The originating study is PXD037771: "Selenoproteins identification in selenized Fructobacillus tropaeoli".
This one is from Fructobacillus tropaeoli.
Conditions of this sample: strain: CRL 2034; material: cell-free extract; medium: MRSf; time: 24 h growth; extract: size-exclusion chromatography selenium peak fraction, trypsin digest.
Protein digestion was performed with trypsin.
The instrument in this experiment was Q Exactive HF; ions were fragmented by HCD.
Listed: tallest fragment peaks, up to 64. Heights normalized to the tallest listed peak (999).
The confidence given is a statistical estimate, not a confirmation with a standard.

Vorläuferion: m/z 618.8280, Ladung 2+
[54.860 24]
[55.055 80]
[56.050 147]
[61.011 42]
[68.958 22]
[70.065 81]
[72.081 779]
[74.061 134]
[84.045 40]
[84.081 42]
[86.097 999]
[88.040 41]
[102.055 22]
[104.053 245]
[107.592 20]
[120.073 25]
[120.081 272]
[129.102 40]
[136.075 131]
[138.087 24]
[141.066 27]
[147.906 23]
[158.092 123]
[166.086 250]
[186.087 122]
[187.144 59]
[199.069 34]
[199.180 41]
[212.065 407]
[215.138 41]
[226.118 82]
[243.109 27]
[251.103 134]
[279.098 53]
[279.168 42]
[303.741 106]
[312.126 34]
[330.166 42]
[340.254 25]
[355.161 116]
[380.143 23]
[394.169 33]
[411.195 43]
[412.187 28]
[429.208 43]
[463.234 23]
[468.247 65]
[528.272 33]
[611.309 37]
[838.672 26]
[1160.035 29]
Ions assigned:
* 166.09 = y1
* 279.17 = y2
* 186.09 = b2
* 243.11 = b3
* 429.21 = b5
* 528.27 = b6
* 312.13 = b4-H2O
* 411.20 = b5-H2O
* 412.19 = b5-NH3
* 611.31 = b7-H2O
* 158.09 = a2
* 187.14 = int TL-CO
* 215.14 = int TL
* 330.17 = int TLD
* 72.08 = Imm-V
* 74.06 = Imm-T
* 86.10 = Imm-L/I
* 88.04 = Imm-D
* 120.08 = Imm-F
Possible identities:
1. NAGSVVTLDTLF, probability 99%
Mods: none
Molecular formula: C55H89N13O19
Monoisotopic mass: 1235.6398 Da
Precursor mass error: +1.4 ppm
Matched intensity: 59%
Bond coverage: 6 of 11
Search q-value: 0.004
Taxon: Fructobacillus tropaeoli